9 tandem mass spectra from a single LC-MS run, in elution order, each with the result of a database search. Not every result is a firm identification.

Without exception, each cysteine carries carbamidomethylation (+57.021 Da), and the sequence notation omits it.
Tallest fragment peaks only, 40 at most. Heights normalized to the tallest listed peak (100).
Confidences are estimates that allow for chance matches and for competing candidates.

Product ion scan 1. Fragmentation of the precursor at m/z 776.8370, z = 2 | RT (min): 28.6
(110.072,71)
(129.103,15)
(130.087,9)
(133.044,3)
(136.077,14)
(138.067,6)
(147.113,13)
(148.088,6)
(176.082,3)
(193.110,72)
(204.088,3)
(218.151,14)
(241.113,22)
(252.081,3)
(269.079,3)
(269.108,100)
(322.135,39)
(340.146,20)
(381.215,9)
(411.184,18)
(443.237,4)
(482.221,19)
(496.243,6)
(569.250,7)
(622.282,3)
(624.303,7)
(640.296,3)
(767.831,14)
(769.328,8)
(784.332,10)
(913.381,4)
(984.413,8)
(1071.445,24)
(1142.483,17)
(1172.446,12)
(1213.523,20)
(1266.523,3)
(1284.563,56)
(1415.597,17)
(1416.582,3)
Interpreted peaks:
110.072: imm. H
129.103: y1-H2O
130.087: y1-NH3
133.044: imm. C(cam)
136.077: imm. Y
147.113: y1
218.151: y2
241.113: a2
269.108: b2
322.135: b3-H2O
340.146: b3
381.215: y3
411.184: b4
482.221: b5
496.243: y4
569.250: b6
622.282: b7-H2O
624.303: y5
640.296: b7
767.831: prec-H2O 2+
769.328: b8
784.332: y6
913.381: y7
984.413: y8
1071.445: y9
1142.483: y10
1172.446: b11
1213.523: y11
1284.563: y12
1415.597: y13
Candidate: HMAAASAECQN[Deamidated]YAK
Probability correct: 95%
Runners-up: none
Share of listed intensity explained: 84% | Residues the ladder does not order: none

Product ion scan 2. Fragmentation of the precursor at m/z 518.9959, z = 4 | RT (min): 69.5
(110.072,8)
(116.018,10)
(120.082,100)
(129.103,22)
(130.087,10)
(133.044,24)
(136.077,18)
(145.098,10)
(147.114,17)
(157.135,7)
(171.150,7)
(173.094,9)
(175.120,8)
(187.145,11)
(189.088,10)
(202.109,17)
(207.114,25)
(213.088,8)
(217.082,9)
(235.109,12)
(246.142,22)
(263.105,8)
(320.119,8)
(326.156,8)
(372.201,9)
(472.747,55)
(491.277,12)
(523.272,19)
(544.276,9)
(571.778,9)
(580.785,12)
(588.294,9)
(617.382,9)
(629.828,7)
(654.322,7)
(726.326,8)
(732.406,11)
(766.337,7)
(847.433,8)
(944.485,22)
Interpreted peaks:
120.082: imm. F
129.103: y1-H2O
130.087: y1-NH3
133.044: imm. C(cam)
147.114: y1
189.088: int(DT-CO)
207.114: int(SF-CO)
213.088: int(PD)
217.082: int(DT)
235.109: int(SF)
263.105: int(FD)
372.201: b4
472.747: y8 2+
523.272: y9 2+
571.778: y10-H2O 2+
580.785: y10 2+
617.382: y5
654.322: y11 2+
732.406: y6
766.337: b7
847.433: y7
944.485: y8
Candidate: GRGTFCSFDTPDDSIRNK
Probability correct: 99%
Runners-up: none
Share of listed intensity explained: 69% | Residues the ladder does not order: G1-T4, F5-S7, S14-N17

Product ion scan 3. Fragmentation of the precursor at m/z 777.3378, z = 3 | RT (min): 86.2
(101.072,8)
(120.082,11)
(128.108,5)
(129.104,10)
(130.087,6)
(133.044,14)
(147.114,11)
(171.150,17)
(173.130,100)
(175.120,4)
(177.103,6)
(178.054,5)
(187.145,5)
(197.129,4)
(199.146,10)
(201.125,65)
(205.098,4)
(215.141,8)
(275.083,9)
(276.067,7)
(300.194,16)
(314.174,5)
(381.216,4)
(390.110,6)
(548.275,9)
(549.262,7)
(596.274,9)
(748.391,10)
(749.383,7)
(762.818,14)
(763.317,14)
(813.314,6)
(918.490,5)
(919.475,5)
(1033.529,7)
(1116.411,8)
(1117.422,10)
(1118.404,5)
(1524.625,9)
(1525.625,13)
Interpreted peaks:
120.082: imm. F
129.104: y1-H2O
130.087: y1-NH3
133.044: imm. C(cam)
147.114: y1
171.150: int(VV-CO)
173.130: a2
199.146: int(VV)
201.125: b2
275.083: int(CN)
276.067: int(N[Deamidated]C)
300.194: b3
314.174: int(VVN[Deamidated])
390.110: int(N[Deamidated]CN)
762.818: y13-H2O 2+
763.317: y13-H2O 2+ isotope
813.314: y6
1524.625: y13-H2O
1525.625: y13-H2O isotope
Candidate: TVVVN[Deamidated]CNPETVSTDFDECDK
Probability correct: 50%
Runners-up: TVVVNCN[Deamidated]PETVSTDFDECDK (40%)

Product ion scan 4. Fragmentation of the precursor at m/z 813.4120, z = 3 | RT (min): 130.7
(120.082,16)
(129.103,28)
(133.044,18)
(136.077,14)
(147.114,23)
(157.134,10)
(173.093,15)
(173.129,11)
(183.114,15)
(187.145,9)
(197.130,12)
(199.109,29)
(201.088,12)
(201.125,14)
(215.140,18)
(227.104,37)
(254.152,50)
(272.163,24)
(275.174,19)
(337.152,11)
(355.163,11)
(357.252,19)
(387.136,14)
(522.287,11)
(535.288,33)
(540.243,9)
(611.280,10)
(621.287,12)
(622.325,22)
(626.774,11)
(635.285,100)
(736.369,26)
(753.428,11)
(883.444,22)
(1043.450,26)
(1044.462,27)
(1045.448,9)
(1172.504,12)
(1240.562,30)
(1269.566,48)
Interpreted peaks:
120.082: imm. F
129.103: y1-H2O
133.044: imm. C(cam)
136.077: imm. Y
147.114: y1
173.093: a2
199.109: int(PE-CO)
201.088: b2
201.125: y2-NH3
227.104: int(PE)
275.174: y3
355.163: b4-H2O
387.136: int(PEC)
535.288: y5
540.243: b6-H2O
611.280: b7-H2O
622.325: y6
626.774: y11-NH3 2+
635.285: y11 2+
736.369: y7
883.444: y8
1172.504: y10
1269.566: y11
Candidate: EAATQGAKIVSLPECFNSPYGAK
Probability correct: 90%
Runners-up: none
Share of listed intensity explained: 64% | Residues the ladder does not order: E1-A2, A3-L12, E14-C15, P19-Y20, G21-A22

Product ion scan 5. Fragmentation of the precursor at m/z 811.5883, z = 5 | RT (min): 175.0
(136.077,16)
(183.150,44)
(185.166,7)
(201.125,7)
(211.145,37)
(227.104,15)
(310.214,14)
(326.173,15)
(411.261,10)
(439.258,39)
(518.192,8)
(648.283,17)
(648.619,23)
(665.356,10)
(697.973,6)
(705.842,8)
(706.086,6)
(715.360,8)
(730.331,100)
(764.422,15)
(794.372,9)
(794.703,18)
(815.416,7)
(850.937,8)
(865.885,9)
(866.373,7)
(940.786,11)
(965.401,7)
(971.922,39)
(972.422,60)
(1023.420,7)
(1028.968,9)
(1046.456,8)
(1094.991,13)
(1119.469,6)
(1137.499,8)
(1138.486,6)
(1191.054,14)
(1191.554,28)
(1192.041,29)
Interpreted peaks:
136.077: imm. Y
326.173: int(VEP)
648.619: y16 3+
665.356: int(PIVEPE)
794.703: y20 3+
866.373: y14 2+
940.786: y24 3+
972.422: y16 2+
1028.968: y17 2+
1191.554: y20 2+
Candidate: YASICQQNGLVPIVEPEVIPDGDHDLEHCQ[Deamidated]YVTEK
Probability correct: 30%
Runners-up: YASICQQN[Deamidated]GLVPIVEPEVIPDGDHDLEHCQYVTEK (20%)

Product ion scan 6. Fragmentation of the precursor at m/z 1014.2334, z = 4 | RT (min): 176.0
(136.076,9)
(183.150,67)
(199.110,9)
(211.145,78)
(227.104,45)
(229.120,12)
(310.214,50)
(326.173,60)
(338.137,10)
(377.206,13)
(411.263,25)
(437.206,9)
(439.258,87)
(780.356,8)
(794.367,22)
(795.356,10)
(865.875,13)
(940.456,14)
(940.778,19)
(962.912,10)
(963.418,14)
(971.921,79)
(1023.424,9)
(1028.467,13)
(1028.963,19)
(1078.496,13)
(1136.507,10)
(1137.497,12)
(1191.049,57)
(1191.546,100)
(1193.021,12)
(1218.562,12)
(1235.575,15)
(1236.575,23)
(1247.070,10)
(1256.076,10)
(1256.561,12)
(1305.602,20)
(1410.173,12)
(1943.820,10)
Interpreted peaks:
136.076: imm. Y
310.214: int(LVP)
326.173: int(VEP)
377.206: y3
439.258: int(PIVE)
794.367: y20 3+
865.875: y14 2+
940.456: y24 3+
962.912: y16-H2O 2+
963.418: y16-NH3 2+
971.921: y16 2+
1023.424: b9
1028.467: y17 2+
1028.963: y17 2+ isotope
1136.507: b10
1191.049: y20 2+
1191.546: y20 2+ isotope
1218.562: b11-NH3
1235.575: b11
1247.070: y21-NH3 2+
1410.173: y24 2+
Candidate: YASICQQN[Deamidated]GLVPIVEPEVIPDGDHDLEHCQYVTEK
Probability correct: 45%
Runners-up: YASICQ[Deamidated]QNGLVPIVEPEVIPDGDHDLEHCQYVTEK (5%); YASICQQ[Deamidated]NGLVPIVEPEVIPDGDHDLEHCQYVTEK (5%)

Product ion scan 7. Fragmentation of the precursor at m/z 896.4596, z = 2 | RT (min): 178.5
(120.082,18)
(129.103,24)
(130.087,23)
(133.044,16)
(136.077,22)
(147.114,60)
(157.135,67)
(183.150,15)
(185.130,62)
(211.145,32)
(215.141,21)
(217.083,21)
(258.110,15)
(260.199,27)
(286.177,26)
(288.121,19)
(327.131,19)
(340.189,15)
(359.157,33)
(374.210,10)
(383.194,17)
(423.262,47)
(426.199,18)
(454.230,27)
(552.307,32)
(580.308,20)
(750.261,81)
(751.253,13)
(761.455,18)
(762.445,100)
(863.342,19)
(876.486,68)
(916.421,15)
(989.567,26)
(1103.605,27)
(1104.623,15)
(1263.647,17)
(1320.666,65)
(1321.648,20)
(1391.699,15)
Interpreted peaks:
129.103: y1-H2O
130.087: y1-NH3
133.044: imm. C(cam)
136.077: imm. Y
147.114: y1
157.135: a2
183.150: int(PL-CO)
185.130: b2
211.145: int(PL)
215.141: int(LT)
217.083: int(TD)
260.199: y2
286.177: b3
288.121: int(TDA)
340.189: int(PLQ[Deamidated])
383.194: b4-H2O
423.262: y3
454.230: b5-H2O
552.307: y4
762.445: y6
876.486: y7
916.421: b9
989.567: y8
1103.605: y9
1263.647: y10
1320.666: y11
1391.699: y12
Candidate: ALTDAGCNLNPLQ[Deamidated]YIK
Probability correct: 99%
Runners-up: none
Share of listed intensity explained: 75% | Residues the ladder does not order: A1-L2, P11-L12

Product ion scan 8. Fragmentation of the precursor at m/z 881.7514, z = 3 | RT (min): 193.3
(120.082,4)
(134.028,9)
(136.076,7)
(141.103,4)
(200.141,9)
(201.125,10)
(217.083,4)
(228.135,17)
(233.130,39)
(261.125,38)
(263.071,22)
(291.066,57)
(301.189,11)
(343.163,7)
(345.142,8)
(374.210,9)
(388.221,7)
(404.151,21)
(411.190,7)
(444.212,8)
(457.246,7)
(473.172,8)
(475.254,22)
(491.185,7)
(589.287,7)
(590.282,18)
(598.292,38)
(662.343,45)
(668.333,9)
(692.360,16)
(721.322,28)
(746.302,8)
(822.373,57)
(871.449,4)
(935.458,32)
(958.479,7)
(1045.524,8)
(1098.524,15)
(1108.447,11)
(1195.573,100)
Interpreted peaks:
136.076: imm. Y
200.141: int(IN-CO)
201.125: int(LS)
217.083: int(TD)
228.135: int(IN)
233.130: int(PY-CO)
261.125: int(PY)
301.189: y3
343.163: int(DIN)
374.210: int(LPY)
388.221: y4
444.212: int(TDIN)
457.246: y5-H2O
475.254: y5
589.287: y11-H2O 2+
590.282: y6
598.292: y11 2+
721.322: y7
822.373: y8
935.458: y9
1098.524: y10
1108.447: b10
1195.573: y11
Candidate: CELSSSVQ[Deamidated]TDINLPYLTMDSSGPK
Probability correct: 60%
Runners-up: CELSSSVQTDIN[Deamidated]LPYLTMDSSGPK (30%)

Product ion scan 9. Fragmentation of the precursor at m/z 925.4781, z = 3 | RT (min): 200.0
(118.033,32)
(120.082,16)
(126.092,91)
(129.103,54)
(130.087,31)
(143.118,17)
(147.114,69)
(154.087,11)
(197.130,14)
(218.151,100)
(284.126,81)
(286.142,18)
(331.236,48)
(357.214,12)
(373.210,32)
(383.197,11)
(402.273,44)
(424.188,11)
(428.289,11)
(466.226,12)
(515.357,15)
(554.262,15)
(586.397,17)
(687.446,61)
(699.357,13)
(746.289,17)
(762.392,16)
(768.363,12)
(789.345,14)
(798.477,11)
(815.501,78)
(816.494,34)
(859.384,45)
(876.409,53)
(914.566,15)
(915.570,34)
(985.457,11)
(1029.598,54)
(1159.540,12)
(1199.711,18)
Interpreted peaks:
120.082: imm. F
126.092: imm. K(ac)-NH3
129.103: y1-H2O
130.087: y1-NH3
143.118: a2
147.114: y1
218.151: y2
284.126: int(PAD)
286.142: int(K[Acetyl]D)
331.236: y3
357.214: int(TALA)
383.197: int(PADV)
402.273: y4
515.357: y5
586.397: y6
687.446: y7
798.477: y8-NH3
815.501: y8
859.384: b8-NH3
876.409: b8
914.566: y9
1029.598: y10
1159.540: b11
1199.711: y11
Candidate: LGNNCVFAPADVTSEK[Acetyl]DVQTALALAK
Probability correct: 95%
Runners-up: none
Share of listed intensity explained: 77% | Residues the ladder does not order: L1-A8, P9-D11, V12-E15

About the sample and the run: organism=Homo sapiens. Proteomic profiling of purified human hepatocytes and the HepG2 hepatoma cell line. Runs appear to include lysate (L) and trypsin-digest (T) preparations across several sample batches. The sample: method: Q Exactive, LC-MS/MS. Digestion: trypsin. Fragmentation mode: HCD.